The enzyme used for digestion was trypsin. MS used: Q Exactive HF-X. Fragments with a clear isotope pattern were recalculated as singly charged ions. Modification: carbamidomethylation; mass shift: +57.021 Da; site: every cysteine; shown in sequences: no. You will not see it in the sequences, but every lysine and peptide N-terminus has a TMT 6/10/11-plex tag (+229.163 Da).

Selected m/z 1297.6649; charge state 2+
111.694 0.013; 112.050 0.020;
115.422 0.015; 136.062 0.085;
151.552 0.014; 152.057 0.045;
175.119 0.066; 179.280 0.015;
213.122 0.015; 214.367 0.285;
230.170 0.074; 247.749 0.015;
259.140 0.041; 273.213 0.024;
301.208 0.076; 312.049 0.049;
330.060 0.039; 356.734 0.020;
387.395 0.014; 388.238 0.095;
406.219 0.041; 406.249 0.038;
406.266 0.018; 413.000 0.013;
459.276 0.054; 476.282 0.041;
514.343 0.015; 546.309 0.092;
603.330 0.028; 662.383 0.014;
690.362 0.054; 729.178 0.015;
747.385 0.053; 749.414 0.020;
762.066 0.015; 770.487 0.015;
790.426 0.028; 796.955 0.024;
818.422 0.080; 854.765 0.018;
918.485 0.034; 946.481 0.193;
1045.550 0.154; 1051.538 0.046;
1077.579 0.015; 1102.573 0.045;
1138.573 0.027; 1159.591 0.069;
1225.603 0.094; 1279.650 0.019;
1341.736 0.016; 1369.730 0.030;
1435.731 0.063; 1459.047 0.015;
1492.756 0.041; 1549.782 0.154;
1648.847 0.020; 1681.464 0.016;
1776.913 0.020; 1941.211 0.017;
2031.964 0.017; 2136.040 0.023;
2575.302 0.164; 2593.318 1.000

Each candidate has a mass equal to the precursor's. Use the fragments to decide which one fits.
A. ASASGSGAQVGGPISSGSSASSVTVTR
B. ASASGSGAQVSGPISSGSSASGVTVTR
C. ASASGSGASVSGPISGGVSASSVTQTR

The answer is A.

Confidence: confident
Peak annotations: 175.12 y1, 230.17 intact tag, 259.14 y2-NH3, 273.21 a1, 301.21 b1, 388.24 b2, 459.28 b3, 476.28 y4, 546.31 b4, 603.33 b5, 662.38 y6, 690.36 b6, 747.39 b7, 749.41 y7, 790.43 a8, 818.42 b8, 918.49 a9, 946.48 b9, 1045.55 b10, 1051.54 y11, 1102.57 b11, 1138.57 y12, 1159.59 b12, 1225.60 y13, 1341.74 a14, 1369.73 b14, 1435.73 y15, 1492.76 y16, 1549.78 y17, 1648.85 y18, 1776.91 y19, 2136.04 y24